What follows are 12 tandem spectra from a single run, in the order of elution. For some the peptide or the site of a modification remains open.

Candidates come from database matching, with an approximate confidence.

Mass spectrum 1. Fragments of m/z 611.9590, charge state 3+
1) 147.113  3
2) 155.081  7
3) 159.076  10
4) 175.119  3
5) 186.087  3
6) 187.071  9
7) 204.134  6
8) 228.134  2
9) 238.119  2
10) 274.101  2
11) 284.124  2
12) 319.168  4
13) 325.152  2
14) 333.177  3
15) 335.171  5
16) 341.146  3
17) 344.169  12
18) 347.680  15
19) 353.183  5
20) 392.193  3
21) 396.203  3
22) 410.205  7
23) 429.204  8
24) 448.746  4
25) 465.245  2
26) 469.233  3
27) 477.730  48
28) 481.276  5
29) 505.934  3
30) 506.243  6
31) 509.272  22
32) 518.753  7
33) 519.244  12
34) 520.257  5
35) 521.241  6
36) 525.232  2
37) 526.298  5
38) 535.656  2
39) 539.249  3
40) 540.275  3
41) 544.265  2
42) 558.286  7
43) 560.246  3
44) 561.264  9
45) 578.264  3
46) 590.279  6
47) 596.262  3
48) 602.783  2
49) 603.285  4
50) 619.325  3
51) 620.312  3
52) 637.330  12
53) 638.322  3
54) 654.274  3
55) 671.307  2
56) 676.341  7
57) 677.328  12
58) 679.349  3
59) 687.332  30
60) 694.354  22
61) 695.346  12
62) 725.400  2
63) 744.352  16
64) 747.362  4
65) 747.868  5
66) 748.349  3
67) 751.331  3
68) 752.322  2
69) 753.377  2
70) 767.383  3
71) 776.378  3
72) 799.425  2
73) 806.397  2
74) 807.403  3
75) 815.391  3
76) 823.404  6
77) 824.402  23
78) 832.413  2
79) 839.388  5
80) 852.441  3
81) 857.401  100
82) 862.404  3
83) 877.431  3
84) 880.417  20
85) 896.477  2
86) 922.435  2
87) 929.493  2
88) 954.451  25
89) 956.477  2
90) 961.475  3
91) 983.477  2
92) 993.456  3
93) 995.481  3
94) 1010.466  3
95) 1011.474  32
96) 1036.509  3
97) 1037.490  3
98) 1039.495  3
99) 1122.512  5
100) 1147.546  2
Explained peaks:
mz,ion
147.113,y1
155.081,int(PG)
159.076,a2
186.087,int(QG)
187.071,b2
204.134,y2
228.134,int(VQ)
284.124,b3
325.152,int(GPP[Oxidation]G)
333.177,y3
341.146,b4
344.169,y7++
353.183,int(PGPT)
410.205,int(PGPTG)
429.204,y9++
477.730,y10++
506.243,y11++
509.272,int(PGPTGV)
519.244,y5
521.241,b6-H2O
525.232,int(P[Oxidation]GPAGE)
539.249,b6
540.275,int(PTGVQG)
561.264,y12-H2O++
578.264,b7-H2O
590.279,y6
596.262,b7
677.328,b8-H2O
687.332,y7
744.352,y8
747.362,y16++
747.868,y16++ iso1
815.391,y18-H2O++
823.404,b9
824.402,y18++
839.388,y9-H2O
857.401,y9
862.404,b10-H2O
880.417,b10
954.451,y10
993.456,y11-H2O
1011.474,y11
1122.512,y12-NH3
1147.546,b13
What it could be:
* GEPGPTGVQGPP[Oxidation]GPAGEEGK [probable, 90%]

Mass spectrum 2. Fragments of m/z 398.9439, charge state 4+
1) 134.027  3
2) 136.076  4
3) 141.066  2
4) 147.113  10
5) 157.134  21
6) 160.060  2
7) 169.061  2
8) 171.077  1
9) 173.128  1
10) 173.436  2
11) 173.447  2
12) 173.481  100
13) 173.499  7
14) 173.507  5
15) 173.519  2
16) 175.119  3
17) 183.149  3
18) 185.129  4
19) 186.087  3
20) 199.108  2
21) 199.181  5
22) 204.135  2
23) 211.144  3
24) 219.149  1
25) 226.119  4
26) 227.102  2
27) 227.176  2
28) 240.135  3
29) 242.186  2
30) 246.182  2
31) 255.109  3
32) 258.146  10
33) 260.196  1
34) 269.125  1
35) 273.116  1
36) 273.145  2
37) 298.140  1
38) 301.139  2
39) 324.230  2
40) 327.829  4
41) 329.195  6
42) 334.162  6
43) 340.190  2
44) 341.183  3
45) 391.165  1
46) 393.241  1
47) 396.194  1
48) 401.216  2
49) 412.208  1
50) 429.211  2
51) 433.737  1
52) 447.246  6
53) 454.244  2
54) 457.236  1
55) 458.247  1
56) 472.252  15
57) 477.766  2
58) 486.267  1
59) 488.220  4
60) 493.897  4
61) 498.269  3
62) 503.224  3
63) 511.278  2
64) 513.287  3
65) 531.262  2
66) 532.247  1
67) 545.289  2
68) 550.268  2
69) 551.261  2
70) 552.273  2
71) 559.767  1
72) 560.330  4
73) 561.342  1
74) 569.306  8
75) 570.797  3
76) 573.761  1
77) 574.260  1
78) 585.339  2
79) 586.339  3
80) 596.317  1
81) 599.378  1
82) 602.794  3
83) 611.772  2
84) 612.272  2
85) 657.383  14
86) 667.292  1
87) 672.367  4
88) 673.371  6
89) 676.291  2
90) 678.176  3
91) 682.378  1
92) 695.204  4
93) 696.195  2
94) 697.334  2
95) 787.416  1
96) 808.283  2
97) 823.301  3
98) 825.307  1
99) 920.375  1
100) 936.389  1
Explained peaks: none
What it could be: unknown

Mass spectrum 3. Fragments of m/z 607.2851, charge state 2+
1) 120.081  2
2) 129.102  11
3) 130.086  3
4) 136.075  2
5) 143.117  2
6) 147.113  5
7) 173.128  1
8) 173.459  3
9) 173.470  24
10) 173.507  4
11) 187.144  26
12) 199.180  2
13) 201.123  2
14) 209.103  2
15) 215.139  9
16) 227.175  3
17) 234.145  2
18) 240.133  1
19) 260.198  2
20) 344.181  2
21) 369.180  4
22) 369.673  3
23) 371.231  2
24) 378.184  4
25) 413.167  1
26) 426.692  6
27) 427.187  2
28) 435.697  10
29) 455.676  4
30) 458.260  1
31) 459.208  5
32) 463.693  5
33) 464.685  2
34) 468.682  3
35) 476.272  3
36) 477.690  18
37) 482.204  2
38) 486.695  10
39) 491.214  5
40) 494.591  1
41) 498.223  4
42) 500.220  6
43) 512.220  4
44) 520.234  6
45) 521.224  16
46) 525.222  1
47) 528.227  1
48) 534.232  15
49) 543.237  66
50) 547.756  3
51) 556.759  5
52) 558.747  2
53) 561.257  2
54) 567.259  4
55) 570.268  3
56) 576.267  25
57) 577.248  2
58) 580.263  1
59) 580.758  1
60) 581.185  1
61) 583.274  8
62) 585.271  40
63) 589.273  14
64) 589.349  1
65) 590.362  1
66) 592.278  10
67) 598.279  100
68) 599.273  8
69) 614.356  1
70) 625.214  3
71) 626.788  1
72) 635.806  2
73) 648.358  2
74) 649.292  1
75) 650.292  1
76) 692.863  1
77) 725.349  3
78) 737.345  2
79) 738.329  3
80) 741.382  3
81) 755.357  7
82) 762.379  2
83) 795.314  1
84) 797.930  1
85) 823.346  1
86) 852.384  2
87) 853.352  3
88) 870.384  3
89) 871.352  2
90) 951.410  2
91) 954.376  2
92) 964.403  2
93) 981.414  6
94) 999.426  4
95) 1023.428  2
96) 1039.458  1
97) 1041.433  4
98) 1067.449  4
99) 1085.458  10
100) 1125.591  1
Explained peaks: none
What it could be: not identified

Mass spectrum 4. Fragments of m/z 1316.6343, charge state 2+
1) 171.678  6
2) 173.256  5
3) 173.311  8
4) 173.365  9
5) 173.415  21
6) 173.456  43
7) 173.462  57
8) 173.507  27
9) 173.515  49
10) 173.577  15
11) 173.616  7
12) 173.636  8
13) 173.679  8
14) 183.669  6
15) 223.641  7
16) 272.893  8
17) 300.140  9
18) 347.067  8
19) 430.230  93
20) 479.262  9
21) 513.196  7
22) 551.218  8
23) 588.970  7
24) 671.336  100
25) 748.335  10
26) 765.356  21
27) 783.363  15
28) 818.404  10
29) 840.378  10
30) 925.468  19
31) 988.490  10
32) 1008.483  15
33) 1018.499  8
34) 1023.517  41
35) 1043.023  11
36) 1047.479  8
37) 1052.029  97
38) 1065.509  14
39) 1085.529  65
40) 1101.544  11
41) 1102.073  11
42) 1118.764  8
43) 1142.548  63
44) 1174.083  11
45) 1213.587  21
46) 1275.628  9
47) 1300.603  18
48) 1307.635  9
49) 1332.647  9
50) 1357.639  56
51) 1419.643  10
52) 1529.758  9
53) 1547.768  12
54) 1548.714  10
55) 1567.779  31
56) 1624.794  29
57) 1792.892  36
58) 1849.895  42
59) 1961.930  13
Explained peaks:
mz,ion
430.230,y4
479.262,int(PVGPAG)
513.196,b6-NH3
671.336,y7
765.356,b9-H2O
783.363,b9
818.404,y8
840.378,b10
925.468,y21++
988.490,y10
1008.483,b12
1023.517,y23++
1043.023,y24-H2O++
1047.479,b13-H2O
1052.029,y24++
1065.509,b13
1085.529,y11
1142.548,y12
1213.587,y13
1275.628,b15
1300.603,y14
1307.635,p-H2O++
1332.647,b16
1357.639,y15
1529.758,b19-H2O
1547.768,b19
1567.779,y17
1624.794,y18
1792.892,y20
1849.895,y21
1961.930,b23
What it could be:
* GNDGSVGPVGPAGPIGSAGPP[Oxidation]GFP[Oxidation]GAP[Oxidation]GP[Oxidation]K [favoured, 70%]

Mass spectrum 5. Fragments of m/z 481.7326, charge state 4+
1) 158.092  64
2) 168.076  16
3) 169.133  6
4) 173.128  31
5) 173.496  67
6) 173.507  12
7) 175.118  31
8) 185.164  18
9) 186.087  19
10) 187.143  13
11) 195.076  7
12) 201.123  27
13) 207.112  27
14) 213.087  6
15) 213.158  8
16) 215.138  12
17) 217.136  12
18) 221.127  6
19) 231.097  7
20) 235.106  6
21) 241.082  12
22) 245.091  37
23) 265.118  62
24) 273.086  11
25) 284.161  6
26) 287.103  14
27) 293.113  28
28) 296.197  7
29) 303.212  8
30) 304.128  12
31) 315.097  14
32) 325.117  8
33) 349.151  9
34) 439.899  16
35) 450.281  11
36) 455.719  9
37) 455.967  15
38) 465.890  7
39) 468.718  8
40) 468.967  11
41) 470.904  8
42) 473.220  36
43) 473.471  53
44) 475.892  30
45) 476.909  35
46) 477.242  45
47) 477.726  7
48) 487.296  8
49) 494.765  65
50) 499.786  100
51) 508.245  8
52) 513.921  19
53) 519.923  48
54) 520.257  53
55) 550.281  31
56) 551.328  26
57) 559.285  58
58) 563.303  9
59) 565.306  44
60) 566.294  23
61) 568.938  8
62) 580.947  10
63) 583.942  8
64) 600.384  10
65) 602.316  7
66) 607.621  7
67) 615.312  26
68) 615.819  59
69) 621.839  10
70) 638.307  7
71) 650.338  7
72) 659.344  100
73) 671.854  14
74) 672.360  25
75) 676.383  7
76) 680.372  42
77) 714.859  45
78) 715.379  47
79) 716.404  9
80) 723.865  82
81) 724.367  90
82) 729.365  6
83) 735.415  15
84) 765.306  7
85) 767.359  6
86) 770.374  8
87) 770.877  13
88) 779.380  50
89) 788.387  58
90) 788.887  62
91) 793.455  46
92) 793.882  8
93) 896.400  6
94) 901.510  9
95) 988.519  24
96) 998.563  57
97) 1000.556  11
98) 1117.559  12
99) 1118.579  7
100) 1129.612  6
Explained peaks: none
What it could be: no confident match

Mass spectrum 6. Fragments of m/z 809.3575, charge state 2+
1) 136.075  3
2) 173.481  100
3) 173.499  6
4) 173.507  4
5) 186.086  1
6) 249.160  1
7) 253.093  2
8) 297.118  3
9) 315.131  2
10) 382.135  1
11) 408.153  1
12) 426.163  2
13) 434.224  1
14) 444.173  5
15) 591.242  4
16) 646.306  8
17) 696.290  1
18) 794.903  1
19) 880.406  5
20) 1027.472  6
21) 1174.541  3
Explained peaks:
mz,ion
136.075,Y immonium
297.118,b3-H2O
315.131,b3
426.163,b4-H2O
434.224,y4
444.173,b4
591.242,b5
646.306,y6
880.406,y8
1027.472,y9
1174.541,y10
What it could be:
* [Formyl]-TGQEFFAYPDASEK [outside chance, 35%]

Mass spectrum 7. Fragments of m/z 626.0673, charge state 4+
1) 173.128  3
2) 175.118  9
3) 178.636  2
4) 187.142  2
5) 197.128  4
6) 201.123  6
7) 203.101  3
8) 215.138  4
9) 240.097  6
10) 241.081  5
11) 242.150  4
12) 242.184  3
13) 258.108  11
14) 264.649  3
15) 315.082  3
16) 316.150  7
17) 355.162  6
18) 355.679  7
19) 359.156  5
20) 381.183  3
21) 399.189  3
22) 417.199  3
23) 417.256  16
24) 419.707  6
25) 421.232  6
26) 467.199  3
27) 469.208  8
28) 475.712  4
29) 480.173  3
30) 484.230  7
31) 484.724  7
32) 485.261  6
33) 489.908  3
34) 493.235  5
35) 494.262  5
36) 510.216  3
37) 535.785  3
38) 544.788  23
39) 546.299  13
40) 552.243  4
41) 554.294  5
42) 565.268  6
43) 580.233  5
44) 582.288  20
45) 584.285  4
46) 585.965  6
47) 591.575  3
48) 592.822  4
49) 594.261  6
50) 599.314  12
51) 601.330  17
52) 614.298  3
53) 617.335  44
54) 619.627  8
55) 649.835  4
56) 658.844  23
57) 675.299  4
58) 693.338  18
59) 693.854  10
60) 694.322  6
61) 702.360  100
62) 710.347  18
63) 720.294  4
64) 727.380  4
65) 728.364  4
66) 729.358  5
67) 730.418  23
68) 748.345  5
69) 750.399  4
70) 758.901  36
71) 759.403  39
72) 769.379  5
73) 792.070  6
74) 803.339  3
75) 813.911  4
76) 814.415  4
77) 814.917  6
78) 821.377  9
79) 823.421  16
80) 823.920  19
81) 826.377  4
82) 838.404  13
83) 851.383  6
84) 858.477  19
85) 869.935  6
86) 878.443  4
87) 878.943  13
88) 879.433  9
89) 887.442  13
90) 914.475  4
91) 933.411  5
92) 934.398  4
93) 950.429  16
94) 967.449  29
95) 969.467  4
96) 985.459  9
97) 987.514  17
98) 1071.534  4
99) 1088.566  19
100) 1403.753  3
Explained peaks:
mz,ion
173.128,int(IS-CO)
175.118,y1
187.142,int(LT-CO)
197.128,int(LT-H2O)
201.123,int(IS)
215.138,int(LT)
240.097,int(QE-H2O)
242.150,int(LQ)
258.108,int(QE)
264.649,y5-H2O++
316.150,int(ISD)
355.162,b3-H2O
355.679,b6-H2O++
359.156,int(TEQ)
417.199,int(SDLT)
417.256,y4
419.707,b7-H2O++
421.232,y8-NH3++
469.208,b4-H2O
484.230,b8-H2O++
484.724,b8-NH3++
485.261,y9-H2O++
493.235,b8++
494.262,y9++
535.785,y10-H2O++
544.788,y10++
546.299,y5
582.288,b5-H2O
584.285,b10-H2O++
592.822,y11-NH3++
601.330,y11++
617.335,y6
649.835,y12-H2O++
658.844,y12++
693.854,y13-NH3++
702.360,y13++
710.347,b6-H2O
728.364,b6
730.418,y7
758.901,y14++
759.403,y14++ iso1
814.415,y15-H2O++
814.917,y15-NH3++
823.421,y15++
823.920,y15++ iso1
838.404,b7-H2O
858.477,y8
878.443,y16-H2O++
878.943,y16-NH3++
887.442,y16++
967.449,b8-H2O
969.467,b17-H2O++
985.459,b8
987.514,y9
1088.566,y10
What it could be:
* EN[Deamidated]KNLQQEISDLTEQIAEGGKR [favoured, 75%]
* ENKN[Deamidated]LQQEISDLTEQIAEGGKR [outside chance, 20%]
The doubt is over which residue is modified.

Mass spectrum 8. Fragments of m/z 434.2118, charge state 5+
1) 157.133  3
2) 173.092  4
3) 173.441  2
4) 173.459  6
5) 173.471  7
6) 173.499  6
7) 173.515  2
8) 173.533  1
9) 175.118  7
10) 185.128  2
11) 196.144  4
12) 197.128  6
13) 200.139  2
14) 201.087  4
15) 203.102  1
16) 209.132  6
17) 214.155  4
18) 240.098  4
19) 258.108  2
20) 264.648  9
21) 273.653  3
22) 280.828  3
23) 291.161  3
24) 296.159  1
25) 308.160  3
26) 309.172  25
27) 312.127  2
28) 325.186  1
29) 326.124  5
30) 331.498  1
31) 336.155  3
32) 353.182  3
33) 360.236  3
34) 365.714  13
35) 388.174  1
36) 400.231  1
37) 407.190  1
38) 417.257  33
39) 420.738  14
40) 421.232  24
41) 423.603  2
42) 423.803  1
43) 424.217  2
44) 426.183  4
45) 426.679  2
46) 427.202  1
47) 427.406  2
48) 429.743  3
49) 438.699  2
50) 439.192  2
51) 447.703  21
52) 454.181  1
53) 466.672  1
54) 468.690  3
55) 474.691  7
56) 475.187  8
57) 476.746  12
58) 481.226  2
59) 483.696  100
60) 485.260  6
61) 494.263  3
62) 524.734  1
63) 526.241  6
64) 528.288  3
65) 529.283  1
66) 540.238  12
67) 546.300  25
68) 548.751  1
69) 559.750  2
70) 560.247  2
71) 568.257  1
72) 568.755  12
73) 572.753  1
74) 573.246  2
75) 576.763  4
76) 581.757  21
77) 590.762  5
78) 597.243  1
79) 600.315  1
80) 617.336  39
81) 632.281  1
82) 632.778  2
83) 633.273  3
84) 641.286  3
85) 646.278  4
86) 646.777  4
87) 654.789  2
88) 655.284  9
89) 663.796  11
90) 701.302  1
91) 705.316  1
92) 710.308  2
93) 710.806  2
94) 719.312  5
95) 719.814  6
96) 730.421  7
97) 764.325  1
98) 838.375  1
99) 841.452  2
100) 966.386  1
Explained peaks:
mz,ion
175.118,y1
200.139,a2
209.132,y4++
240.098,int(AEG-H2O)
258.108,int(AEG)
264.648,y5-H2O++
273.653,y5++
309.172,y6++
360.236,y3
365.714,y7++
400.231,y4-NH3
417.257,y4
420.738,y8-H2O++
421.232,y8-NH3++
429.743,y8++
485.260,y9-H2O++
494.263,y9++
528.288,y5-H2O
546.300,y5
600.315,y6-NH3
617.336,y6
730.421,y7
764.325,b6
841.452,y8-NH3
966.386,b8
What it could be:
* NLQQEISDLTEQIAEGGKR, carrying a calcium ion in place of two protons (+37.947 Da) at an undetermined site [probable, 90%]

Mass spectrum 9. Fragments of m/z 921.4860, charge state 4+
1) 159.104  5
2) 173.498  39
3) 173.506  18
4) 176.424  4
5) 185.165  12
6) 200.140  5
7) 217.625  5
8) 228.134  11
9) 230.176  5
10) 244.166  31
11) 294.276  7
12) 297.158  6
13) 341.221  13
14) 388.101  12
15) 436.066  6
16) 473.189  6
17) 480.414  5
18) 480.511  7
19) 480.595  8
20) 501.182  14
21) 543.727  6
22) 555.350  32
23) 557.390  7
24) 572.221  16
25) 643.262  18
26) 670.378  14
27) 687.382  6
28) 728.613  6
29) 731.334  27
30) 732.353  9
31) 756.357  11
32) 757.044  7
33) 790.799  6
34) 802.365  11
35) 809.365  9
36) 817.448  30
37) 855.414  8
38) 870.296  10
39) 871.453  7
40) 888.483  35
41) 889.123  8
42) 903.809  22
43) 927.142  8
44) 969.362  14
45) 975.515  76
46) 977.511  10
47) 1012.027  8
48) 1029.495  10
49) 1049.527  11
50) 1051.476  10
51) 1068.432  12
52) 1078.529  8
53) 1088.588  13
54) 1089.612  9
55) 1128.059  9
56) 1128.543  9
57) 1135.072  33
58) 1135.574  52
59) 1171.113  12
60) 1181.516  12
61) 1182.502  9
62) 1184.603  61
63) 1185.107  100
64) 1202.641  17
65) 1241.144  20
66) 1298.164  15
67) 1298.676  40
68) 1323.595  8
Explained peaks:
mz,ion
185.165,a2
200.140,int(VQ-CO)
228.134,int(VQ)
244.166,y2
297.158,int(QAP)
341.221,b3
555.350,y5
670.378,y6
687.382,b6
757.044,b23+++
817.448,y7
871.453,y8-NH3
888.483,y8
975.515,y9
1049.527,b20++
1088.588,y10
1135.072,b23++
1135.574,b23++ iso1
1184.603,b24++
1185.107,b24++ iso1
1202.641,y11
1241.144,b25++
1298.164,b26++
1298.676,b26++ iso1
What it could be:
* LVQFQAPHLTGPHLGLESGN[Deamidated]GGGVINLSAFDPTLPK [favoured, 70%]

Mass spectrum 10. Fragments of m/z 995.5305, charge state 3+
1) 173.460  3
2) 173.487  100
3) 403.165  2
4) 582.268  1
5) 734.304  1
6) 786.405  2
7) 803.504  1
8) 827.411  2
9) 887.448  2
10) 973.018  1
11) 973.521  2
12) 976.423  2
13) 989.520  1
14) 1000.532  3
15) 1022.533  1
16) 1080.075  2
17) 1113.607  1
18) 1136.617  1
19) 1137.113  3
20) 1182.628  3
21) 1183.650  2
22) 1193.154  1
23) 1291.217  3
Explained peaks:
mz,ion
403.165,b3
582.268,b5-NH3
803.504,y7
973.018,y17++
973.521,y17++ iso1
989.520,p-NH3+++
1022.533,b9-NH3
1080.075,y19++
1136.617,y20++
1137.113,y20++ iso1
1193.154,y21++
1291.217,y23++
What it could be:
* QC[Carboxymethyl]LPVLLDVGTNNEELLRDPLYIGLK at M+1 [uncertain, 60%]

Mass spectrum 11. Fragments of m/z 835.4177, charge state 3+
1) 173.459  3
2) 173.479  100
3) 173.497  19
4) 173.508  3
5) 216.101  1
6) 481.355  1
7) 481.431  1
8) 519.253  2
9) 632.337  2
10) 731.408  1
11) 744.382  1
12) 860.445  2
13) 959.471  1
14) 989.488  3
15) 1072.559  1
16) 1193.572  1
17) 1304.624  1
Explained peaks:
mz,ion
519.253,y4
632.337,y5
731.408,y6
744.382,b6
860.445,y7
959.471,b8
989.488,y8
1072.559,b9
1304.624,y11
What it could be:
* K[Carboxymethyl]LESDISQLQSEVEEVIQESR [outside chance, 35%]

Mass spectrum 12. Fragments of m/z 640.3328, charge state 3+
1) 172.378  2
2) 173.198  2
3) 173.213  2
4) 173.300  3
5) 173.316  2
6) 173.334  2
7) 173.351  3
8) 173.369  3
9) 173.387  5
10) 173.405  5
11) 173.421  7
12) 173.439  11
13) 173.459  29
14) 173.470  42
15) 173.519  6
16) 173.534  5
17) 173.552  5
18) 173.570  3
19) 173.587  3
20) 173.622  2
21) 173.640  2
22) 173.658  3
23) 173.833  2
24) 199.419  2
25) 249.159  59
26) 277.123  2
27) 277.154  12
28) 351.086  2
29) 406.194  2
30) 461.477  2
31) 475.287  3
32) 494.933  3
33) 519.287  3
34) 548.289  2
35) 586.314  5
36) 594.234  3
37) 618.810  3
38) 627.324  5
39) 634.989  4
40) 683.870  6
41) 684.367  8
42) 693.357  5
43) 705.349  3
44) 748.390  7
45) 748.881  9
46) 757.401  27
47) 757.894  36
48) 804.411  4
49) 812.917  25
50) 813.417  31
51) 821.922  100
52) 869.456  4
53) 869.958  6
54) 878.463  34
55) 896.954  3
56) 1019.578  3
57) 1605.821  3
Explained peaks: none
What it could be: unidentified

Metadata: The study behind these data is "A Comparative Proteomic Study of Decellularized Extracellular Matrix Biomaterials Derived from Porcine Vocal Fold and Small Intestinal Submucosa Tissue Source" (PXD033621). This one is from Sus scrofa. Experimental condition: material: vocal fold; treatment: native (not decellularized). Enzyme used for proteolysis: trypsin. These spectra were measured on Orbitrap Fusion.